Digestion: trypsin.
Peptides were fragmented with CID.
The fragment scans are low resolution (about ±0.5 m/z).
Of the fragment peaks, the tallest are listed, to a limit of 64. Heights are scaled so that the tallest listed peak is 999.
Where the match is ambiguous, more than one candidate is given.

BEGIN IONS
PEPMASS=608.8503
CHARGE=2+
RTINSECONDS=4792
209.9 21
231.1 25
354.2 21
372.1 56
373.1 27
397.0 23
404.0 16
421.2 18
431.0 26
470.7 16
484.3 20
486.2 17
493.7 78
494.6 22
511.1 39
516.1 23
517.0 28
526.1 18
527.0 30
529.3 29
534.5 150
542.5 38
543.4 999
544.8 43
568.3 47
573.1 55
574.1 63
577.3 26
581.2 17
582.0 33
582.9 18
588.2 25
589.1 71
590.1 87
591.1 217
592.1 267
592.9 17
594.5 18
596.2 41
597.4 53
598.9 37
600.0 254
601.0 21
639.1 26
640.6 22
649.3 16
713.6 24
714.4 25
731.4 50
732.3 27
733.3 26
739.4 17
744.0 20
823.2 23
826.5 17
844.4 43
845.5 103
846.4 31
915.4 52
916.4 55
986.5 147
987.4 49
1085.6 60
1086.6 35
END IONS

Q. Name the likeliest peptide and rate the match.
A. VGSGAPVYLAAVL - firm, 99%

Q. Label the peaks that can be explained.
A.
| m/z | ion |
|---|---|
| 231.1 | y2 |
| 354.2 | b5-H2O |
| 372.1 | b5 |
| 373.1 | y4 |
| 568.3 | b7 |
| 600.0 | precursor-H2O^2+ |
| 731.4 | b8 |
| 732.3 | b8 isotope |
| 844.4 | b9 |
| 845.5 | y8 |
| 846.4 | y8 isotope |
| 915.4 | b10 |
| 916.4 | y9 |
| 986.5 | b11 |
| 987.4 | b11 isotope |
| 1085.6 | b12 |
| 1086.6 | b12 isotope |

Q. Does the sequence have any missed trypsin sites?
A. No site was missed.

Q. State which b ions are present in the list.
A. b5, b7, b8, b9, b10, b11 and b12.

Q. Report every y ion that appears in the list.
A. y2, y4, y8 and y9.